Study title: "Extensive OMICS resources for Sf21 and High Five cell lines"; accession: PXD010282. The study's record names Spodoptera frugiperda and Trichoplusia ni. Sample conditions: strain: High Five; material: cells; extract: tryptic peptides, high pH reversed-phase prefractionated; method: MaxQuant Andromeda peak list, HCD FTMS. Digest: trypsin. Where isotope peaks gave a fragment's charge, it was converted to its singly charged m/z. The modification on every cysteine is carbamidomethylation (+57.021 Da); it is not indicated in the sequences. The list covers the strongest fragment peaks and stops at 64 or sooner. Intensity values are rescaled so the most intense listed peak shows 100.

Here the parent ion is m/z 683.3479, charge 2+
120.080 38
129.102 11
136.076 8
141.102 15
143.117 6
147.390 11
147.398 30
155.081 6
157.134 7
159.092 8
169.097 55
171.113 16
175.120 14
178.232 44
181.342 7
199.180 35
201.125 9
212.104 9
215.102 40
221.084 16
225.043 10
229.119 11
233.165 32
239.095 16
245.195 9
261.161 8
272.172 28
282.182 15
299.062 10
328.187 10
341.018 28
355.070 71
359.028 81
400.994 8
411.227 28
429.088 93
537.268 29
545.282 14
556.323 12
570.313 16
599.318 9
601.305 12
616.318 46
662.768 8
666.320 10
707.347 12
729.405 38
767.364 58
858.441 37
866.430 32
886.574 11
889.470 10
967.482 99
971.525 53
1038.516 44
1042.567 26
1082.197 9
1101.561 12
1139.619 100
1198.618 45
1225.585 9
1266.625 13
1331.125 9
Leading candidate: VDLATVTEDQFK, 99%
Mods: none; Monoisotopic mass: 1364.6824 Da; Precursor error: -0.8 ppm; Bond coverage: 8 of 11; Protein: UDP-glucuronosyltransferase (LOC113499679, A0A7E5W5V2); Measured neutral mass: 1364.681 Da
Identified fragments: y_4 537.268 | y_5 666.320 | y_6 767.364 | y_7 866.430 | y_8 967.482 | y_9 1038.516 | y_11 1266.625 | b_2 215.102 | b_3 328.187 | y_1-18 129.102 | imm(F) 120.080